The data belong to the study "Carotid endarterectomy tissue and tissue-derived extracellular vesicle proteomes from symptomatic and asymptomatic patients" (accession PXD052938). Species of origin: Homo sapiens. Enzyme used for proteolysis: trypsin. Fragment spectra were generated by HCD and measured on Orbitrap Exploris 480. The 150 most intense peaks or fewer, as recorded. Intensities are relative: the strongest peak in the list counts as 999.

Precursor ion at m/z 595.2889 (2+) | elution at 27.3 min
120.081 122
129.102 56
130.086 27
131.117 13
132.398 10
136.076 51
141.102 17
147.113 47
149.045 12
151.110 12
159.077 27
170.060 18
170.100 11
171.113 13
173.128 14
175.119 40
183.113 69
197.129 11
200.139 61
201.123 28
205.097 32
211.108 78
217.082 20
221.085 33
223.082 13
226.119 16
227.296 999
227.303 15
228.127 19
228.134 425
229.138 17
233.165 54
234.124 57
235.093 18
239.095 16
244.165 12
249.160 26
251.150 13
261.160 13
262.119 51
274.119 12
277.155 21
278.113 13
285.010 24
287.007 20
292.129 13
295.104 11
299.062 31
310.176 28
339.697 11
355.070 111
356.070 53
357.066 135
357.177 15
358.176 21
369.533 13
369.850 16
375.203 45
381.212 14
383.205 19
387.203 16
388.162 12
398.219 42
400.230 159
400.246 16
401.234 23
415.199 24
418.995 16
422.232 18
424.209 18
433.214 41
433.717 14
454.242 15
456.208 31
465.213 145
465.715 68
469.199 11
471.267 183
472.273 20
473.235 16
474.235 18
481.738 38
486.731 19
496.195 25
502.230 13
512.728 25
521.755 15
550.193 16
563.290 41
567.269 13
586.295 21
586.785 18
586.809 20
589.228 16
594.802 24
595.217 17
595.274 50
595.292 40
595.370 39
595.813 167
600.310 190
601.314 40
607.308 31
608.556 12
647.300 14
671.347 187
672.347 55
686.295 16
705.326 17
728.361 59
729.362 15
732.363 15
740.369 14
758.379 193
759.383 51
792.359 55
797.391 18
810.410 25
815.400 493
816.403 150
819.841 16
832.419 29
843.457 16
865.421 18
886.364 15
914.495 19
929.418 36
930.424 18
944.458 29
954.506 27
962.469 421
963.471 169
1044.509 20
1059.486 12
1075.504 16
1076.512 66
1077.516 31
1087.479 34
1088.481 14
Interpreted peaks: {"147.113": "y1 +K", "310.176": "y2 +Y", "705.326": "y5 +FTM(+15.99)", "792.359": "y6 +S", "929.418": "y7 +H", "465.213": "y7 2+", "521.755": "y8 2+ +L", "261.160": "b2 +FL", "398.219": "b3 +H", "129.102": "y1-H2O", "130.086": "y1-NH3", "728.361": "y6-CH4SO", "865.421": "y7-CH4SO", "433.214": "y7-CH4SO 2+", "456.208": "y7-H2O 2+", "234.124": "b4-H2O 2+", "816.403": "b7-CH4SO", "233.165": "a2", "563.290": "prec-CH4SO 2+", "595.292": "prec 2+", "120.081": "immonium F", "136.076": "immonium Y", "433.717": "y7-CH4SO 2+ isotope", "465.715": "y7 2+ isotope", "729.362": "y6-CH4SO isotope", "930.424": "y7 isotope"}
Ranked matches:
#1 FLHSFTM(+15.99)YK, 90%
Modifications: oxidation on M7
Theoretical neutral mass: 1188.5638 Da
Backbone bonds with an ion: 6 of 8
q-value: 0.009
Species: Homo sapiens
Neutral mass: 1188.563 Da